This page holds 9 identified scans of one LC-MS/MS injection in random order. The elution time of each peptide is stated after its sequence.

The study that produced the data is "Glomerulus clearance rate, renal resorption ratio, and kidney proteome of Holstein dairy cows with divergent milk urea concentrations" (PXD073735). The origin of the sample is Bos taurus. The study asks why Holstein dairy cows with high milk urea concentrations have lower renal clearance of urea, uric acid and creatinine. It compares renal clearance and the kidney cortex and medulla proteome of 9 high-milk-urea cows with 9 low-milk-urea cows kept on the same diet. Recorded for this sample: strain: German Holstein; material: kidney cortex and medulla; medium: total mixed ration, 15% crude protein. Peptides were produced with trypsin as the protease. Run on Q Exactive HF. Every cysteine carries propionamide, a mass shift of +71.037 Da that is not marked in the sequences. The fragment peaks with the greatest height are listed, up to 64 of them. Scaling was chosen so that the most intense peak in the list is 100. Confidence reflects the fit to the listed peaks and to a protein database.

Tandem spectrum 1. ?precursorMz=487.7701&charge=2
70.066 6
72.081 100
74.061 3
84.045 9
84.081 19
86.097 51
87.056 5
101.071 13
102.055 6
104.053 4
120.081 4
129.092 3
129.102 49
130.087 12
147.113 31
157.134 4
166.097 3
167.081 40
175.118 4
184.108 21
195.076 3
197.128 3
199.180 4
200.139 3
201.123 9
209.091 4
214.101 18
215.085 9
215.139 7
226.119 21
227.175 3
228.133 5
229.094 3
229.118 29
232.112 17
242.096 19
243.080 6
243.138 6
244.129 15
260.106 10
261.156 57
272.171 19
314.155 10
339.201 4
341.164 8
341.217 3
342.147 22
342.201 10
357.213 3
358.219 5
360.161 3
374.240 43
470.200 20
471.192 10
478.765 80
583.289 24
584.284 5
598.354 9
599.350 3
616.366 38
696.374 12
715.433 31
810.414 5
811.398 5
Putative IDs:
1) QMVEILNK - confident
Peak labels:
| m/z | ion |
|---|---|
| 147.11 | y1 |
| 261.16 | y2 |
| 374.24 | y3 |
| 616.37 | y5 |
| 715.43 | y6 |
| 358.22 | y6(2+) |
| 260.11 | b2 |
| 129.10 | y1-H2O |
| 130.09 | y1-NH3 |
| 244.13 | y2-NH3 |
| 357.21 | y3-NH3 |
| 598.35 | y5-H2O |
| 242.10 | b2-H2O |
| 243.08 | b2-NH3 |
| 341.16 | b3-H2O |
| 342.15 | b3-NH3 |
| 471.19 | b4-NH3 |
| 583.29 | b5-H2O |
| 696.37 | b6-H2O |
| 810.41 | b7-H2O |
| 811.40 | b7-NH3 |
| 101.07 | a1 |
| 232.11 | a2 |
| 478.77 | precursor-H2O(2+) |
| 199.18 | int(IL-CO) |
| 200.14 | int(LN-CO) |
| 201.12 | int(VE-CO) |
| 227.18 | int(IL) |
| 228.13 | int(LN) |
| 229.12 | int(VE) |
| 341.22 | int(ILN) |
| 342.20 | int(VEI) |
| 360.16 | int(MVE) |
| 72.08 | Imm-V |
| 84.05 | Imm-E-H2O |
| 84.08 | Imm-K-NH3 |
| 86.10 | Imm-L/I |
| 87.06 | Imm-N |
| 102.06 | Imm-E |
| 104.05 | Imm-M |
RT (min): 40.7

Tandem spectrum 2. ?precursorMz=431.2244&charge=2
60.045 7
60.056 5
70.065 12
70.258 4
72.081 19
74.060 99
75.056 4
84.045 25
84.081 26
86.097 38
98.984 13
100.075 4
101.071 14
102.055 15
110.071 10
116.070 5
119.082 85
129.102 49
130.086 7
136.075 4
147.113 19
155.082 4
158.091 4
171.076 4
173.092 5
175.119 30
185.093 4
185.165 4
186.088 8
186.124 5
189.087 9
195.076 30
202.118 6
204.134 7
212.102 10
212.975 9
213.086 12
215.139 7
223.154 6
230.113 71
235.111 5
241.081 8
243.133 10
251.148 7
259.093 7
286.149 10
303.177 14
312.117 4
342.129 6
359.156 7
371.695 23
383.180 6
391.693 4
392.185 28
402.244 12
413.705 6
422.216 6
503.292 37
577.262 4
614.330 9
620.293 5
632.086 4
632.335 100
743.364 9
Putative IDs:
1) TQETVQR - confident
Peak labels:
| m/z | ion |
|---|---|
| 175.12 | y1 |
| 303.18 | y2 |
| 402.24 | y3 |
| 503.29 | y4 |
| 632.34 | y5 |
| 230.11 | b2 |
| 359.16 | b3 |
| 158.09 | y1-NH3 |
| 286.15 | y2-NH3 |
| 614.33 | y5-H2O |
| 743.36 | y6-NH3 |
| 371.70 | y6-H2O(2+) |
| 212.10 | b2-H2O |
| 213.09 | b2-NH3 |
| 342.13 | b3-NH3 |
| 74.06 | a1 |
| 202.12 | a2 |
| 422.22 | precursor-H2O(2+) |
| 72.08 | Imm-V |
| 84.05 | Imm-E-H2O |
| 101.07 | Imm-Q |
| 102.06 | Imm-E |
RT (min): 8.5

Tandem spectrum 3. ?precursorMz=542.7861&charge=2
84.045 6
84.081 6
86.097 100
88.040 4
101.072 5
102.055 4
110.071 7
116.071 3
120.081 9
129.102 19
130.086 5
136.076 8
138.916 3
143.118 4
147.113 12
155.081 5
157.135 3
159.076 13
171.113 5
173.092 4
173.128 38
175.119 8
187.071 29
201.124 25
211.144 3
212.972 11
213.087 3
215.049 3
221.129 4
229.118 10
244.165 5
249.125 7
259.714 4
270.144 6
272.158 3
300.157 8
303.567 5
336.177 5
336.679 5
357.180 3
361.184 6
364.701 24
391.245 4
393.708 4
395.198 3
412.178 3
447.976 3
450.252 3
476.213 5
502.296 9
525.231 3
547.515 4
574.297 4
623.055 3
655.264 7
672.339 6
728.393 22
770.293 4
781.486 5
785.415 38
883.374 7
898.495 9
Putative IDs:
1) DALGPEGQGIK - confident
Peak labels:
| m/z | ion |
|---|---|
| 147.11 | y1 |
| 502.30 | y5 |
| 728.39 | y7 |
| 364.70 | y7(2+) |
| 785.42 | y8 |
| 898.50 | y9 |
| 187.07 | b2 |
| 300.16 | b3 |
| 357.18 | b4 |
| 129.10 | y1-H2O |
| 130.09 | y1-NH3 |
| 88.04 | a1 |
| 159.08 | a2 |
| 272.16 | a3 |
| 143.12 | int(LG-CO) |
| 155.08 | int(GP) |
| 171.11 | int(LG) |
| 84.05 | Imm-E-H2O |
| 84.08 | Imm-K-NH3 |
| 86.10 | Imm-L/I |
| 101.07 | Imm-Q |
| 102.06 | Imm-E |
RT (min): 31.5

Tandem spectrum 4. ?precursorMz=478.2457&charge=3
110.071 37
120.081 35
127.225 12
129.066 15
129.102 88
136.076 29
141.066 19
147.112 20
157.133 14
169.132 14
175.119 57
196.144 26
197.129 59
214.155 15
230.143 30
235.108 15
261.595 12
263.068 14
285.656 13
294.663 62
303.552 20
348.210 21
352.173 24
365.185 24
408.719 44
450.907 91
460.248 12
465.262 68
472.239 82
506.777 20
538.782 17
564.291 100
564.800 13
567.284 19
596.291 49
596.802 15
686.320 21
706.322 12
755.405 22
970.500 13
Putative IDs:
1) QLDM(+15.99)ILDEQRR - confident
Peak labels:
| m/z | ion |
|---|---|
| 175.12 | y1 |
| 230.14 | y3(2+) |
| 294.66 | y4(2+) |
| 352.17 | y5(2+) |
| 408.72 | y6(2+) |
| 465.26 | y7(2+) |
| 538.78 | y8(2+) |
| 596.29 | y9(2+) |
| 285.66 | y4-H2O(2+) |
| 686.32 | y5-NH3 |
| 506.78 | y8-CH4SO(2+) |
| 564.29 | y9-CH4SO(2+) |
| 214.16 | a2 |
| 472.24 | precursor-H2O(3+) |
RT (min): 39.2

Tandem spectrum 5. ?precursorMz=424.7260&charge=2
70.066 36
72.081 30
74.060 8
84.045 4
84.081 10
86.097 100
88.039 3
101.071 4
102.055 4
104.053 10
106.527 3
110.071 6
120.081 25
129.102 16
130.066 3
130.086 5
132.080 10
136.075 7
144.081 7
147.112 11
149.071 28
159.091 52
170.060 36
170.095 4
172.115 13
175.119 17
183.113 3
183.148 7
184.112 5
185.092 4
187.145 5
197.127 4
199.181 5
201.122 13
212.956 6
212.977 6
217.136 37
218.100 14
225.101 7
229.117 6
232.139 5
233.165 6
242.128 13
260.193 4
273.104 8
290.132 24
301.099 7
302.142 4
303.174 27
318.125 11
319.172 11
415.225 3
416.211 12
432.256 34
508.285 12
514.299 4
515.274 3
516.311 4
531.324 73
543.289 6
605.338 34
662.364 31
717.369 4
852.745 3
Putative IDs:
1) WMVLSGR - confident
Peak labels:
| m/z | ion |
|---|---|
| 175.12 | y1 |
| 232.14 | y2 |
| 319.17 | y3 |
| 432.26 | y4 |
| 531.32 | y5 |
| 662.36 | y6 |
| 318.13 | b2 |
| 302.14 | y3-NH3 |
| 415.23 | y4-NH3 |
| 514.30 | y5-NH3 |
| 290.13 | a2 |
| 416.21 | precursor-NH3(2+) |
| 183.11 | int(LS-H2O) |
| 201.12 | int(LS) |
| 72.08 | Imm-V |
| 86.10 | Imm-L/I |
| 104.05 | Imm-M |
| 159.09 | Imm-W |
RT (min): 47.3

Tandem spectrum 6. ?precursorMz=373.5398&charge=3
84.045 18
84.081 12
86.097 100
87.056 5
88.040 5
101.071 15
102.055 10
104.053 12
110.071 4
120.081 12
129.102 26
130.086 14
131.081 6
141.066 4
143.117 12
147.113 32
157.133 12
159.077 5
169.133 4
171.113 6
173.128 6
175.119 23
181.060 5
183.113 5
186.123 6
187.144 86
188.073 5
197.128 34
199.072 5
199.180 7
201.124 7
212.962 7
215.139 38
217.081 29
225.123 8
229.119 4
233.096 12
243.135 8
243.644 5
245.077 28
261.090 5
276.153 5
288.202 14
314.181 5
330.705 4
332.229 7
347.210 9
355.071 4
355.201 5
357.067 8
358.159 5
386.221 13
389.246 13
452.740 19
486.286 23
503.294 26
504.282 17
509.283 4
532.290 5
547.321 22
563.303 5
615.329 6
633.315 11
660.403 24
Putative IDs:
1) TLDELSQGKK - confident
Peak labels:
| m/z | ion |
|---|---|
| 147.11 | y1 |
| 332.23 | y3 |
| 547.32 | y5 |
| 660.40 | y6 |
| 330.71 | y6(2+) |
| 452.74 | y8(2+) |
| 509.28 | y9(2+) |
| 215.14 | b2 |
| 129.10 | y1-H2O |
| 130.09 | y1-NH3 |
| 386.22 | y7-H2O(2+) |
| 197.13 | b2-H2O |
| 187.14 | a2 |
| 173.13 | int(LS-CO) |
| 183.11 | int(LS-H2O) |
| 186.12 | int(GK) |
| 201.12 | int(LS) |
| 217.08 | int(DE-CO) |
| 225.12 | int(EL-H2O) |
| 229.12 | int(LD) |
| 243.14 | int(EL) |
| 245.08 | int(DE) |
| 314.18 | int(QGK) |
| 358.16 | int(LDE) |
| 84.05 | Imm-E-H2O |
| 84.08 | Imm-K-NH3 |
| 86.10 | Imm-L/I |
| 88.04 | Imm-D |
| 101.07 | Imm-Q |
| 102.06 | Imm-E |
RT (min): 21.1

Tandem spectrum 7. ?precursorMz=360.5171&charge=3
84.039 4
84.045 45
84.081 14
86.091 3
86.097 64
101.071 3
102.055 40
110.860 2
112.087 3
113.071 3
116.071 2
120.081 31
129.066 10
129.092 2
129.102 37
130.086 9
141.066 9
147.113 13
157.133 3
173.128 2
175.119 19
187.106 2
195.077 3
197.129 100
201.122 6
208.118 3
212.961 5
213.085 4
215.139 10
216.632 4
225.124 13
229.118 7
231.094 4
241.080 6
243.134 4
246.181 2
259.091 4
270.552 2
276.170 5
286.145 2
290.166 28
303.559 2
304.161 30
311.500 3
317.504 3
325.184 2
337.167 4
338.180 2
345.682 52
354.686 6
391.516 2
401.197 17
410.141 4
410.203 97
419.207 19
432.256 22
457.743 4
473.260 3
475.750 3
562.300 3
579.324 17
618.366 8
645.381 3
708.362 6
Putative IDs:
1) ELEEFKER - confident
Peak labels:
| m/z | ion |
|---|---|
| 175.12 | y1 |
| 304.16 | y2 |
| 432.26 | y3 |
| 216.63 | y3(2+) |
| 579.32 | y4 |
| 290.17 | y4(2+) |
| 708.36 | y5 |
| 354.69 | y5(2+) |
| 419.21 | y6(2+) |
| 475.75 | y7(2+) |
| 317.50 | y7(3+) |
| 243.13 | b2 |
| 208.12 | y3-NH3(2+) |
| 562.30 | y4-NH3 |
| 345.68 | y5-H2O(2+) |
| 410.20 | y6-H2O(2+) |
| 225.12 | b2-H2O |
| 102.06 | a1 |
| 215.14 | a2 |
| 241.08 | int(EE-H2O) |
| 259.09 | int(EE) |
| 276.17 | int(FK) |
| 84.05 | Imm-E-H2O |
| 84.08 | Imm-K-NH3 |
| 86.10 | Imm-L/I |
| 112.09 | Imm-R-NH3 |
| 120.08 | Imm-F |
RT (min): 26.4

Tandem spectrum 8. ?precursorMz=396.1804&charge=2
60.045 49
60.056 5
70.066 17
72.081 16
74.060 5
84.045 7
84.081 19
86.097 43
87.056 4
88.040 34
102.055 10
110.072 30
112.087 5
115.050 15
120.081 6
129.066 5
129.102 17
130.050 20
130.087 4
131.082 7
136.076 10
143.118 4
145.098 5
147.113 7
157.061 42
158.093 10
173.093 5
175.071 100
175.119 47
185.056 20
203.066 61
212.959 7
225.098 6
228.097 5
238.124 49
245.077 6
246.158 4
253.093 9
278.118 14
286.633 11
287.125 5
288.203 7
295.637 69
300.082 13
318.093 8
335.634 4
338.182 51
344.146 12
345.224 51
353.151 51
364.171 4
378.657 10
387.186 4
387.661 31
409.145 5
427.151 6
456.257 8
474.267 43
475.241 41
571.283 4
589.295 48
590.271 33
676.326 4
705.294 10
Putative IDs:
1) DSDEGLR - confident
Peak labels:
| m/z | ion |
|---|---|
| 175.12 | y1 |
| 288.20 | y2 |
| 345.22 | y3 |
| 474.27 | y4 |
| 589.30 | y5 |
| 676.33 | y6 |
| 203.07 | b2 |
| 318.09 | b3 |
| 158.09 | y1-NH3 |
| 456.26 | y4-H2O |
| 571.28 | y5-H2O |
| 185.06 | b2-H2O |
| 300.08 | b3-H2O |
| 88.04 | a1 |
| 175.07 | a2 |
| 245.08 | int(DE) |
| 60.05 | Imm-S |
| 84.05 | Imm-E-H2O |
| 86.10 | Imm-L/I |
| 102.06 | Imm-E |
| 112.09 | Imm-R-NH3 |
RT (min): 13.6

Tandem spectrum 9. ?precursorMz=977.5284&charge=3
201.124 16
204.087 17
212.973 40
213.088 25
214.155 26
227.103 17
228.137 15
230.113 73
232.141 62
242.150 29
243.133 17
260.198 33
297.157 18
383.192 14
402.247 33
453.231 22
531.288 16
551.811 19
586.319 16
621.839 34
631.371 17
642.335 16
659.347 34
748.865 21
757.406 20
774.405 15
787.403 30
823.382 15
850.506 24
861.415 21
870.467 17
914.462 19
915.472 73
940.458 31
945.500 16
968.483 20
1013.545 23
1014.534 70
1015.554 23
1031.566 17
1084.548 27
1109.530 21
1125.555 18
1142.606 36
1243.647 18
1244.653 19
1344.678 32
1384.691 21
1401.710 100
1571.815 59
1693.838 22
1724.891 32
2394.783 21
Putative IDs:
1) QIVEILTAYASAVGIGTTQVQQQEGLGR - confident
Peak labels:
| m/z | ion |
|---|---|
| 232.14 | y2 |
| 402.25 | y4 |
| 531.29 | y5 |
| 659.35 | y6 |
| 787.40 | y7 |
| 915.47 | y8 |
| 1014.53 | y9 |
| 1142.61 | y10 |
| 1243.65 | y11 |
| 1344.68 | y12 |
| 1401.71 | y13 |
| 1571.82 | y15 |
| 242.15 | b2 |
| 1031.57 | b9 |
| 1125.56 | y10-NH3 |
| 1384.69 | y13-NH3 |
| 1724.89 | y17-NH3 |
| 453.23 | b4-NH3 |
| 850.51 | b8-H2O |
| 214.16 | a2 |
| 228.14 | int(QV) |
| 230.11 | int(TQ) |
| 243.13 | int(EI) |
| 1244.65 | y11 13C |
RT (min): 83.5